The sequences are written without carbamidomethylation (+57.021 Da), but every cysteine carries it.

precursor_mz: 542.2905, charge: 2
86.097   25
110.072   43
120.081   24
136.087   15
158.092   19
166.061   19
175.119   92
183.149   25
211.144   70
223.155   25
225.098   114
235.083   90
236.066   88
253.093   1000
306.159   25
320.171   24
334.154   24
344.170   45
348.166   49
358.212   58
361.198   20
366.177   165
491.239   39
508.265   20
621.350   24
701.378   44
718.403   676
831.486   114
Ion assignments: 175.119 -> y1+ +R, 361.198 -> y2+ +W, 508.265 -> y3+ +F, 621.350 -> y4+ +L, 718.403 -> y5+ +P, 831.486 -> y6+ +I, 253.093 -> b2+ +DH, 366.177 -> b3+ +I, 158.092 -> y1-NH3+, 344.170 -> y2-NH3+, 491.239 -> y3-NH3+, 701.378 -> y5-NH3+, 235.083 -> b2-H2O+, 348.166 -> b3-H2O+, 225.098 -> a2+, 183.149 -> int IP-CO, 211.144 -> int IP, 306.159 -> int FW-CO, 334.154 -> int FW, 358.212 -> int PLF, 86.097 -> L/I immonium, 110.072 -> H immonium, 120.081 -> F immonium
Interpretation: DHIPLFWR, probability 99%
Modified residues: none | Elemental formula: C53H74N14O11 | Precursor error: +0.3 ppm | Matched intensity: 94% | Backbone bonds with an ion: 6 of 7 | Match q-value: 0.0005 | Organism: Dreissena polymorpha

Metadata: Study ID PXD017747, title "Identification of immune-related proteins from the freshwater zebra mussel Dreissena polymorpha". The material is from Dreissena polymorpha. Proteolysis was carried out with trypsin. The instrument was Q Exactive HF.